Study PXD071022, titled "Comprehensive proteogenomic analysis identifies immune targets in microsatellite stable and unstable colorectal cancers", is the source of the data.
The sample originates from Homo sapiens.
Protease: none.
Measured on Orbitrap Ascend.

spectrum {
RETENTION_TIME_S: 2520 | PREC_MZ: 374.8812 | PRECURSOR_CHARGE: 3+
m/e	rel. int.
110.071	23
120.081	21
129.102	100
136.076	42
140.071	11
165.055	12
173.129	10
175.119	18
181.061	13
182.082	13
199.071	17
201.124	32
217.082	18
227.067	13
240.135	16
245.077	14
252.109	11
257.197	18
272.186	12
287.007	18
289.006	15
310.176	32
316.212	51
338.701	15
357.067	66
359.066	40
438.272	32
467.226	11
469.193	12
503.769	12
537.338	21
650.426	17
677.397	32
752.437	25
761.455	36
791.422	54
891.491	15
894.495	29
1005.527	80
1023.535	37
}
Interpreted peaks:
m/z 752.44: y6
m/z 467.23: b4-H2O
m/z 110.07: immonium H
Best match: QEINHLQKL, probability 0.60
Measured neutral mass: 1121.622 Da
Probable second peptide in the scan: VEDELVKKY/3 at m/z 374.87, with y1 182.08, y2 310.18, y3 438.27, y4 537.34, y5 650.43, y7 894.50, y8 1023.54